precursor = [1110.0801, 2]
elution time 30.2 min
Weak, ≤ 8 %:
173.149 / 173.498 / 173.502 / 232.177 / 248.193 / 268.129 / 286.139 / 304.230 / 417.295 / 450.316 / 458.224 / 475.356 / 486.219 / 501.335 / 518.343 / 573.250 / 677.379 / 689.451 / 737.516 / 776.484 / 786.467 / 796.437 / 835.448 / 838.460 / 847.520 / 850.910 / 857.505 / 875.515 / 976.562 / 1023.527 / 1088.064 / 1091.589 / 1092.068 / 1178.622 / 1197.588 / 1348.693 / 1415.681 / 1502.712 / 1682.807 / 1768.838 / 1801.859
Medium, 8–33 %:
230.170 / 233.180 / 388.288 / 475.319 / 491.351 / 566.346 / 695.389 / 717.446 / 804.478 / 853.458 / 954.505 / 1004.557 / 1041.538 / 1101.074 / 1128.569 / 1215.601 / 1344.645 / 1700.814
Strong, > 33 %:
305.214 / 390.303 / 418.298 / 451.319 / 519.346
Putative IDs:
- (tmtpro)-LTPTSAESSSTGTEDK(tmtpro) - 99%
Calculated monoisotopic mass: 2218.1462 Da
Cleavages seen: 14 of 15
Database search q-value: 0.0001
Protein: Sequestosome-1 (Sqstm1, O08623)
Species: Rattus norvegicus
Precursor neutral mass: 2218.146 Da
Order taken from the database: P3-T4
Annotation: 268.13 internal PTS-H2O | 286.14 internal PTS | 305.21 cleaved tag | 390.30 a1 | 418.30 b1 | 451.32 y1 | 486.22 internal PTSAE | 491.35 a2 | 501.34 b2-H2O | 519.35 b2 | 566.35 y2 | 573.25 internal PTSAES | 677.38 y3-H2O | 689.45 a4 | 695.39 y3 | 717.45 b4 | 776.48 a5 | 786.47 b5-H2O | 796.44 y4 | 804.48 b5 | 835.45 y5-H2O | 847.52 a6 | 850.91 y14++ | 853.46 y5 | 857.51 b6-H2O | 875.52 b6 | 954.51 y6 | 976.56 a7 | 1004.56 b7 | 1023.53 y7-H2O | 1041.54 y7 | 1091.59 b8 | 1101.07 precursor-H2O++ | 1128.57 y8 | 1178.62 b9 | 1197.59 y9-H2O | 1215.60 y9 | 1344.65 y10 | 1348.69 b11-H2O | 1415.68 y11 | 1502.71 y12 | 1682.81 y14-H2O | 1700.81 y14 | 1768.84 b15 | 1801.86 y15

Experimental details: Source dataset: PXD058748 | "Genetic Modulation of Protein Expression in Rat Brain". The sample was sourced from Rattus norvegicus. Recorded for this sample: material: whole brain. The enzyme used for digestion was trypsin. These are HCD spectra acquired on Orbitrap Fusion.